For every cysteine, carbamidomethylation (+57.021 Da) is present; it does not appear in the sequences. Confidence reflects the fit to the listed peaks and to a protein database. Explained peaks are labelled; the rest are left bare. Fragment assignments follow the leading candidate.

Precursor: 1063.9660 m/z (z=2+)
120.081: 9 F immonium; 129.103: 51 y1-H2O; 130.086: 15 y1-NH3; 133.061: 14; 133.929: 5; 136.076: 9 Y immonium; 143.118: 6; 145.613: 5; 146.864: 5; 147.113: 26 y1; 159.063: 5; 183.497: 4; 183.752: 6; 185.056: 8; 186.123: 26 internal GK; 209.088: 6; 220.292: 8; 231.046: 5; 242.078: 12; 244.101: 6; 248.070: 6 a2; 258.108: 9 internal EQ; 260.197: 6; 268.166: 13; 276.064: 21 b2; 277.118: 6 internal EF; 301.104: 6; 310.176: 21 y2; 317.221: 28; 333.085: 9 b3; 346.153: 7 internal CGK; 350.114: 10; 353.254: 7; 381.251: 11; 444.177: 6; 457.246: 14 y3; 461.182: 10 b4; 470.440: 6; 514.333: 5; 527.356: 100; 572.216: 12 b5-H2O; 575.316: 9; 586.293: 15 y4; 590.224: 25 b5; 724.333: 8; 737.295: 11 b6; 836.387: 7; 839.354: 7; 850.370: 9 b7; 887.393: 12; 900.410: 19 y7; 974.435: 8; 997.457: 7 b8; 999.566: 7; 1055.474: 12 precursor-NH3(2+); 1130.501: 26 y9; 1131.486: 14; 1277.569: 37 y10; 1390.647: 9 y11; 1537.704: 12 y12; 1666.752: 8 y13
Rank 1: DCGKEFIFTEGEQEFYK
Posterior probability: 0.90
Modifications: only the fixed ones
Formula: C96H135N21O32S
Monoisotopic mass: 2125.9303 Da
Precursor mass error: -6.0 ppm
Cleavages seen: 12 of 16
Observed mass: 2125.917 Da

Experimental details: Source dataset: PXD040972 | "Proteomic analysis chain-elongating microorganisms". Cell pellets lysed by bead beating in TEAB/NaDOC/B-PER, TCA precipitation, reduction, alkylation, trypsin digestion, HLB SPE; nanoLC C18 (EASY-nLC 1200) with Q Exactive Plus Orbitrap, DDA top 10, label-free quantification. Sample conditions: organism: Clostridium kluyveri-dominated enrichment culture; material: cell pellet; medium: mineral medium. The peptides result from digestion with trypsin. For these spectra the fragmentation method was HCD.